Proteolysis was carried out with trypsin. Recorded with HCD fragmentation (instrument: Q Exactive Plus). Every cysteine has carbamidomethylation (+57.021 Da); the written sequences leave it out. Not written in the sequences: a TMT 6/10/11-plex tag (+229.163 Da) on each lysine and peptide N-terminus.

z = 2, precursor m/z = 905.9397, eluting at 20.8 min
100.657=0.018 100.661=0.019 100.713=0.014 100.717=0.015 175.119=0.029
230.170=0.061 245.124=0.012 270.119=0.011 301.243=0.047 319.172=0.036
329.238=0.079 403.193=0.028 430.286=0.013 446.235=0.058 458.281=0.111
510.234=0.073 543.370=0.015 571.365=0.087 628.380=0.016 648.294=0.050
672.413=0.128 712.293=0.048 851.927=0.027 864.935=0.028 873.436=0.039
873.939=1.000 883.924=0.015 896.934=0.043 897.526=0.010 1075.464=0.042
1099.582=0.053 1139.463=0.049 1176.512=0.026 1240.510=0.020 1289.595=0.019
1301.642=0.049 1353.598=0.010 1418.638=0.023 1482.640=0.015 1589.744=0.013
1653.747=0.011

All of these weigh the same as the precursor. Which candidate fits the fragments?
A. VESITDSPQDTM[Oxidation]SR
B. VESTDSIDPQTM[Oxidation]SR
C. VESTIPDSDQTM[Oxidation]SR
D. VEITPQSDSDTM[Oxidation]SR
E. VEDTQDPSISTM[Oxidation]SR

Best fit: D
Count the b and y ions that match: 7 for A, 7 for B, 7 for C, 14 for D and 7 for E.

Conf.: very high
Assignments: 175.119 is y1; 230.170 is cleaved tag; 245.124 is y2-NH3; 301.243 is a1; 329.238 is b1; 430.286 is a2; 446.235 is y4-CH4SO; 458.281 is b2; 510.234 is y4; 543.370 is a3; 571.365 is b3; 648.294 is y6-CH4SO; 672.413 is b4; 712.293 is y6; 873.939 is parent-CH4SO²⁺; 896.934 is parent-H2O²⁺; 897.526 is b6; 1075.464 is y10-CH4SO; 1099.582 is b8; 1139.463 is y10; 1176.512 is y11-CH4SO; 1240.510 is y11; 1289.595 is y12-CH4SO; 1301.642 is b10; 1353.598 is y12; 1418.638 is y13-CH4SO; 1482.640 is y13